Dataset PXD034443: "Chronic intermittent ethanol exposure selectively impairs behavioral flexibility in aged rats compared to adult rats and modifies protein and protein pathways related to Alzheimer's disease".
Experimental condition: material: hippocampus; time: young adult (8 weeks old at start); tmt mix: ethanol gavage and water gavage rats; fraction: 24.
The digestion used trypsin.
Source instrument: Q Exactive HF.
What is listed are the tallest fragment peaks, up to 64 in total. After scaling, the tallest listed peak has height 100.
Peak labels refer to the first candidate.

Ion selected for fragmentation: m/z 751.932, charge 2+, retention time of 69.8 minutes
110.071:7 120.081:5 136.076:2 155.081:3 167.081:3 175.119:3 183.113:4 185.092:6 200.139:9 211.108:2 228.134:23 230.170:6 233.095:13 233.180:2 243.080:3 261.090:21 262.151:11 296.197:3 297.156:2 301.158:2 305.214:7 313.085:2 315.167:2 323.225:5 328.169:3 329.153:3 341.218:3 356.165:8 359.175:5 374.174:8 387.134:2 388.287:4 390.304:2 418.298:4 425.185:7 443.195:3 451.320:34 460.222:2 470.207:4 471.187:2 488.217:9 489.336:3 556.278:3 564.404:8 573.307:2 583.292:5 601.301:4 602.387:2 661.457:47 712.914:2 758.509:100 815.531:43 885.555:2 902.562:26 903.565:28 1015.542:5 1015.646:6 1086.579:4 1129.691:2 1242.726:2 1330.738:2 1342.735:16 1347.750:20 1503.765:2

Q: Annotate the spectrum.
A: 451.320 -> y1 +K(tmtpro), 564.404 -> y2 +L, 661.457 -> y3 +P, 758.509 -> y4 +P, 815.531 -> y5 +G, 902.562 -> y6 +S, 1015.646 -> y7 +I, 1129.691 -> y8 +N, 261.090 -> b2 +EM, 374.174 -> b3 +L, 488.217 -> b4 +N, 601.301 -> b5 +I, 243.080 -> b2-H2O, 356.165 -> b3-H2O, 470.207 -> b4-H2O, 471.187 -> b4-NH3, 583.292 -> b5-H2O, 233.095 -> a2, 460.222 -> a4, 573.307 -> a5, 155.081 -> internal-GP, 200.139 -> internal-LN-CO, 228.134 -> internal-LN, 297.156 -> internal-NIS-H2O, 315.167 -> internal-NIS, 341.218 -> internal-LNI, 359.175 -> internal-MLN, 305.214 -> whole tag, 903.565 -> y6 isotope

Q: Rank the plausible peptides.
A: EMLNISGPPLK(tmtpro) [almost certain, 99%]

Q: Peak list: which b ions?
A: b2, b3, b4 and b5.